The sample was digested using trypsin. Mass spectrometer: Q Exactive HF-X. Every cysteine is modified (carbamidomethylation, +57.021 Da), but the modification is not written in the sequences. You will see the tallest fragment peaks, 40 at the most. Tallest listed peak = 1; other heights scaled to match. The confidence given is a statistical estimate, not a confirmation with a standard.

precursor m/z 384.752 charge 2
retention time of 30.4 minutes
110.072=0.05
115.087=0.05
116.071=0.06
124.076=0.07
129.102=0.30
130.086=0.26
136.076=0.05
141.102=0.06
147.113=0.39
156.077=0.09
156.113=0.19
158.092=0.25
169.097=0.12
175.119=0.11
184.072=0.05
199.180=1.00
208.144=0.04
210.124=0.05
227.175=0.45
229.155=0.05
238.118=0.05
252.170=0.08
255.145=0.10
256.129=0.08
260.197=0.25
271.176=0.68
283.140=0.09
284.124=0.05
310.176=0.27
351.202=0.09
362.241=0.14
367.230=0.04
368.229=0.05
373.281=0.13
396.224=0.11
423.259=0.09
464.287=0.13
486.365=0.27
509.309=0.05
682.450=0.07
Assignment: NS(-h2o)VLLIK
Posterior probability: 0.85
Mods: dehydration on S2; Theoretical neutral mass: 767.4905 Da; Intensity explained: 33%; Bond coverage: 5 of 6; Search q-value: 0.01; Neutral mass: 767.489 Da; Order not fixed by the main ion series: N1-S2
Assigned peaks: y1-H2O = 129.102, y1-NH3 = 130.086, y1 = 147.113, a2 = 156.077, b2 = 184.072, a3 = 255.145, y2 = 260.197, b3 = 283.140, a4 = 368.229, y3 = 373.281, b4 = 396.224, y4 = 486.365, b5 = 509.309